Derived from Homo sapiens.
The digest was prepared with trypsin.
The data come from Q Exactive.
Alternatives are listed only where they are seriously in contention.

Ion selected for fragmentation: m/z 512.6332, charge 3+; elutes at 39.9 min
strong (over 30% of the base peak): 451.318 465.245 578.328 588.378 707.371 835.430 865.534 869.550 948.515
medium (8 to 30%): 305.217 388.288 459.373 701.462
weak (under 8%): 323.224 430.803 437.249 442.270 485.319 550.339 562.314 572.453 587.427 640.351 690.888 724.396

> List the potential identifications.
[TMTpro]-C[Carbamidomethyl]IEQLHK[TMTpro]
How sure: 0.99
Could also be: -

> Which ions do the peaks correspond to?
{"451.318": "y1", "588.378": "y2", "701.462": "y3", "465.245": "b1", "578.328": "b2", "707.371": "b3", "835.430": "b4", "948.515": "b5", "437.249": "a1", "550.339": "a2", "305.217": "intact tag"}

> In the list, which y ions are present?
y1, y2 and y3.